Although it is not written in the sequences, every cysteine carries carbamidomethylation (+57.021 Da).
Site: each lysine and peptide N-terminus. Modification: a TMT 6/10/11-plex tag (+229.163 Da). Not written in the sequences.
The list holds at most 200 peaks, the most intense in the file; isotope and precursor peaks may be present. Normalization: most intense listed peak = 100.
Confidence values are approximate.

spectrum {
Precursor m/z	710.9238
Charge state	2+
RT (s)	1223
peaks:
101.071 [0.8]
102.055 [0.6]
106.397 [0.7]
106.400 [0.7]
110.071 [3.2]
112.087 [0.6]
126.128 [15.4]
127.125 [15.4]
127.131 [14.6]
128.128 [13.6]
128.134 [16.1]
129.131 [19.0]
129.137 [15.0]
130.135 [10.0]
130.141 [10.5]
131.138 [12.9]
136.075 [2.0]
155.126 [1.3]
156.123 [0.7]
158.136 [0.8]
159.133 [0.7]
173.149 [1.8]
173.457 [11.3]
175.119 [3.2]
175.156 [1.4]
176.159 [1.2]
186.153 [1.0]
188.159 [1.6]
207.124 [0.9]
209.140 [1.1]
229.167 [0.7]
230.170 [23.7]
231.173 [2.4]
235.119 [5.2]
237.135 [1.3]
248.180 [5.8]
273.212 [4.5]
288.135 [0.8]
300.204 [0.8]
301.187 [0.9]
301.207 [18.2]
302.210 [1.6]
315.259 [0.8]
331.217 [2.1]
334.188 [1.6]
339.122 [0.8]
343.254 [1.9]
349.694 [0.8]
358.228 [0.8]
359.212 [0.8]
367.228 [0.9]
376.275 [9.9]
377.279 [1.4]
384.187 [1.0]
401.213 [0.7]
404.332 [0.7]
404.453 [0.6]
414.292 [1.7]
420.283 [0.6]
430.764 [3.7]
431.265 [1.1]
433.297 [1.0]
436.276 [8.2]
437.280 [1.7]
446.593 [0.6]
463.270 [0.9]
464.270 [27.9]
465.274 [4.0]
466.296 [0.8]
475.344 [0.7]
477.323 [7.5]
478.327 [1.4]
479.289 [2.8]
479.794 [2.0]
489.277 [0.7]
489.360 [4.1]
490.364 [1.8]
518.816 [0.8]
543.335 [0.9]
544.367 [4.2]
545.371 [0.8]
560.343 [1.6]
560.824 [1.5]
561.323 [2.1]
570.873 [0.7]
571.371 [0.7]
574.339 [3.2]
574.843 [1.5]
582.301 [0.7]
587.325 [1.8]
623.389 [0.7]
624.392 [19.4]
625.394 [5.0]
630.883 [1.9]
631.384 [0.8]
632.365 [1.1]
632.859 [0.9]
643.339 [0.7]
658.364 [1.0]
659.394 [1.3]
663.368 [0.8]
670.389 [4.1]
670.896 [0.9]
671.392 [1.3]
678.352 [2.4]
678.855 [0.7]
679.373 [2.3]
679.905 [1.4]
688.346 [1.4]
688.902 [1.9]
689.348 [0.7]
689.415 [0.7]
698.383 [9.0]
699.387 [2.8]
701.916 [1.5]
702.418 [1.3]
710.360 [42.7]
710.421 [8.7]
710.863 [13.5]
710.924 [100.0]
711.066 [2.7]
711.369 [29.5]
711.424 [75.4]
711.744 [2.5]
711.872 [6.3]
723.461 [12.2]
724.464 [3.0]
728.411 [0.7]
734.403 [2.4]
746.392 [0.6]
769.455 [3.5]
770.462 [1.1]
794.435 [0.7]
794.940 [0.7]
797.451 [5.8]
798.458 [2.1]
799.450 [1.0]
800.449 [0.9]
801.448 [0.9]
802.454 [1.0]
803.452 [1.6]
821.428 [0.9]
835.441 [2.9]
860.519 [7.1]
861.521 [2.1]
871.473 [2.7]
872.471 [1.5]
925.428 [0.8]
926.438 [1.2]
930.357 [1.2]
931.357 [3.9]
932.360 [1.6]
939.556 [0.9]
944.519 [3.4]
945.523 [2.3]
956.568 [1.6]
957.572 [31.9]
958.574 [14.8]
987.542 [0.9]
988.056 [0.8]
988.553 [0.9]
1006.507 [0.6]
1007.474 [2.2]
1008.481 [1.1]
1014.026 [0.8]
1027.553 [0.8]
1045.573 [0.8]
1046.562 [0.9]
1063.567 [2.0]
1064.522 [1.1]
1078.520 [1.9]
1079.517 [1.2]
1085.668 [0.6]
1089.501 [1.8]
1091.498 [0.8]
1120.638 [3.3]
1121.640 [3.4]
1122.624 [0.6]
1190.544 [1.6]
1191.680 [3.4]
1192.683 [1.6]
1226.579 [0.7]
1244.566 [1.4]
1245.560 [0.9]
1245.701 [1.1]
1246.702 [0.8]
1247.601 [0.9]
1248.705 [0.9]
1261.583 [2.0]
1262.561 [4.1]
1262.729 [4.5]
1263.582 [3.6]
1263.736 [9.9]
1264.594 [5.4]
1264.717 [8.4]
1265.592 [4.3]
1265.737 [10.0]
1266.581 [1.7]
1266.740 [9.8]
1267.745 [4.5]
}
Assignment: AYPHVFTK (confidence 99%)
Modifications: only the fixed ones
Theoretical neutral mass: 1419.8280 Da
Cleavages seen: 7 of 7
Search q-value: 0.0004
Source protein: Cytochrome b-c1 complex subunit 8 (UQCRQ, O14949)
Organism: Homo sapiens
Order taken from the database: none
Assignments:
  376.275 y1
  477.323 y2
  624.392 y3
  723.461 y4
  860.519 y5
  430.764 y5^2
  957.572 y6
  479.289 y6^2
  1120.638 y7
  560.824 y7^2
  301.207 b1
  464.270 b2
  561.323 b3
  698.383 b4
  349.694 b4^2
  797.451 b5
  944.519 b6
  1045.573 b7
  939.556 y6-18
  1027.553 b7-18
  273.212 a1
  436.276 a2
  670.389 a4
  769.455 a5
  701.916 precursor-18^2
  710.924 precursor^2
  207.124 PH-28 internal
  209.140 HV-28 internal
  235.119 PH internal
  237.135 HV internal
  334.188 PHV internal
  582.301 PHVFT internal
  110.071 immonium H
  136.075 immonium Y
  230.170 cleaved tag
  126.128 reporter ion
  127.125 reporter ion
  127.131 reporter ion
  128.128 reporter ion
  128.134 reporter ion
  129.131 reporter ion
  129.137 reporter ion
  130.135 reporter ion
  130.141 reporter ion
  131.138 reporter ion
  231.173 cleaved tag+i
  302.210 b1+i
  377.279 y1+i
  431.265 y5^2+i
  437.280 a2+i
  465.274 b2+i
  478.327 y2+i
  479.794 y6^2+i
  625.394 y3+i
  671.392 a4+i
  699.387 b4+i
  702.418 precursor-18^2+i
  711.424 precursor^2+i
  724.464 y4+i
  770.462 a5+i
  798.458 b5+i
  861.521 y5+i
  945.523 b6+i
  958.574 y6+i
  1121.640 y7+i
Further peaks fit a co-eluting peptide: LAPEYEAAATR, 2+, precursor 710.89. Ions: y1 175.119, b2 414.292, y5 489.277, b5 803.452, y9 1007.474, y10 1078.520

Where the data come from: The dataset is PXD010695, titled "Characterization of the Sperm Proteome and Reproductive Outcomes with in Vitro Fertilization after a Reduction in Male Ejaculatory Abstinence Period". Sampled organism(s): Homo sapiens. Sample details: material: sperm from semen; clinical group: normal. Digestion: trypsin. Instrument and fragmentation method: Orbitrap Fusion, HCD.